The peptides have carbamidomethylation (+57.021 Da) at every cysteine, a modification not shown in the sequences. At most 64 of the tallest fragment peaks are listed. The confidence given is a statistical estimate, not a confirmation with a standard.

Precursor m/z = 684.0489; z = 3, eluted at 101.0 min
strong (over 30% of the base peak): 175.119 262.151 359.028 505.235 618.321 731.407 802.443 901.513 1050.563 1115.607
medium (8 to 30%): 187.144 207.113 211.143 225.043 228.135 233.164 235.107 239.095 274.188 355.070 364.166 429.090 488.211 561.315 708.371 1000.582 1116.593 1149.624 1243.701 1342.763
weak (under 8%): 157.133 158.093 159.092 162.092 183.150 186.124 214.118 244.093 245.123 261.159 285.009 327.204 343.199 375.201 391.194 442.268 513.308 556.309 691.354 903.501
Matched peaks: y1-NH3 (158.093), y1 (175.119), NV-CO internal (186.124), a2 (207.113), NV internal (214.118), LN internal (228.135), FL-CO internal (233.164), b2 (235.107), NE internal (244.093), y2-NH3 (245.123), FL internal (261.159), y2 (262.151), LNV internal (327.204), VKD internal (343.199), b3-H2O (364.166), FLN internal (375.201), y3 (391.194), VVKD internal (442.268), y4-NH3 (488.211), y4 (505.235), y5 (618.321), b6-NH3 (691.354), b6 (708.371), y6 (731.407), y7 (802.443), y8 (901.513), y9 (1000.582), b9 (1050.563), y10 (1115.607), b10 (1149.624), y11 (1243.701), y12 (1342.763)
First choice: FSFLNVVKDVVAILNESR
Posterior probability: 99%
PTMs: none
Chemical formula: C94H152N24O27
Calculated mass: 2049.1259 Da
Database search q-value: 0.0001
Precursor neutral mass: 2049.125 Da

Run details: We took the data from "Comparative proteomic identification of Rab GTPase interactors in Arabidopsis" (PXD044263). In terms of species, the sample is from Arabidopsis thaliana. Sample conditions: strain: Col-0; material: roots; treatment: naphthyl acetic acid; dose: 5 µM; time: 3 days after treatment (17 days growth); medium: 0.3x Murashige and Skoog, 1% sucrose, liquid; extract: anti-GFP co-immunoprecipitation of crosslinked microsomes. The digestion used trypsin. MS/MS acquired on Q Exactive.